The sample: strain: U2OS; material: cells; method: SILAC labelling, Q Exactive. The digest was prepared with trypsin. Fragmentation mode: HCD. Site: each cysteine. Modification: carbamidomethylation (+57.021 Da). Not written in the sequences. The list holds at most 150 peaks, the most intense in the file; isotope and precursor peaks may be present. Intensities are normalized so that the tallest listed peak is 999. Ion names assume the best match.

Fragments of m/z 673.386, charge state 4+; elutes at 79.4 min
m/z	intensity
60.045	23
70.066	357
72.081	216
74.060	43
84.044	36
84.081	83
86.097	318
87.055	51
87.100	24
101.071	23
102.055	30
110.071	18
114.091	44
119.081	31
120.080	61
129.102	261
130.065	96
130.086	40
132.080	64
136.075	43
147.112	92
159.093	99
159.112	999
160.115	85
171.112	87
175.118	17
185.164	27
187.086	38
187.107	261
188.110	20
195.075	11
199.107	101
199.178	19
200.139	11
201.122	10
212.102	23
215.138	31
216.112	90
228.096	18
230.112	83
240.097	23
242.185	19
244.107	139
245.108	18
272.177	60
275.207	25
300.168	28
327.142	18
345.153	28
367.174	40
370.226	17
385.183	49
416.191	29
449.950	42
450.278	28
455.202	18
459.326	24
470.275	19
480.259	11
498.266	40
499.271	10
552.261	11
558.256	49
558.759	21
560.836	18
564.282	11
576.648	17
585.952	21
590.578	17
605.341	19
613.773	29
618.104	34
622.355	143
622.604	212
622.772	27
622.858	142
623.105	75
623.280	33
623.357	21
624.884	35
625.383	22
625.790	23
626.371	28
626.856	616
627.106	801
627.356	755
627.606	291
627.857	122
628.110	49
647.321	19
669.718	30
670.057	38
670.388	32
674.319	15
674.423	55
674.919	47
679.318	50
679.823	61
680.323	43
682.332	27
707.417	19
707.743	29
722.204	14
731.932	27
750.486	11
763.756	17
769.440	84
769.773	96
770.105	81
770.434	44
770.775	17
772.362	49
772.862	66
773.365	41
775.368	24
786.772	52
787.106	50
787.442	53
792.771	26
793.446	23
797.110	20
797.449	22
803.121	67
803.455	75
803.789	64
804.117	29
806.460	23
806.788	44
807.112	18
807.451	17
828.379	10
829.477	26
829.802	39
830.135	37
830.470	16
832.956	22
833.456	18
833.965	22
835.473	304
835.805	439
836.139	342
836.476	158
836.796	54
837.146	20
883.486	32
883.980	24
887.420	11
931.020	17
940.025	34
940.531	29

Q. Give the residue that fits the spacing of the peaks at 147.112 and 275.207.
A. A difference of 128.095 is observed; it matches lysine (K), residue mass 128.095.

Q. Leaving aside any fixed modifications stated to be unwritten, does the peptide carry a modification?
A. No reportable modification.

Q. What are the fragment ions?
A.
ion	m/z
a(1)	60.045
Imm-P	70.066
Imm-V	72.081
y(1)^2	74.060
Imm-E-H2O	84.044
Imm-K-NH3	84.081
Imm-L/I	86.097
Imm-L/I iso1	87.100
Imm-Q	101.071
Imm-E	102.055
y(1)-H2O	129.102
y(1)-NH3	130.086
Imm-Y	136.075
y(1)	147.112
Imm-W	159.093
a(2)	159.112
a(2) iso1	160.115
b(2)	187.107
b(2) iso1	188.110
y(2)	275.207
internal PTW-H2O	367.174
internal PTW	385.183
y(11)^3	449.950
y(4)	459.326
internal PTWL	498.266
internal PTWL iso1	499.271
y(9)^2	560.836
y(10)^2	624.884
y(10)^2 iso1	625.383
y(21)^4	626.856
y(21)^4 iso1	627.106
y(21)^4 iso2	627.356
y(21)^4 iso3	627.606
y(17)^3	669.718
y(17)^3 iso1	670.057
y(17)^3 iso2	670.388
y(18)^3	707.417
y(12)^2	731.932
y(6)	750.486
y(19)^3	769.440
y(19)^3 iso1	769.773
y(19)^3 iso2	770.105
y(19)^3 iso3	770.434
y(20)^3	803.121
y(20)^3 iso1	803.455
y(20)^3 iso2	803.789
y(20)^3 iso3	804.117
y(14)^2	832.956
y(14)^2 iso1	833.456
y(14)^2 iso2	833.965
y(21)^3	835.473
y(21)^3 iso1	835.805
y(21)^3 iso2	836.139
y(21)^3 iso3	836.476
y(15)^2	883.486
y(15)^2 iso1	883.980
y(16)-H2O^2	931.020
y(16)^2	940.025
y(16)^2 iso1	940.531

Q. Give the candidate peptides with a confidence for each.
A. SVPTWLKLTSDDVKEQIYKLAKK, 0.99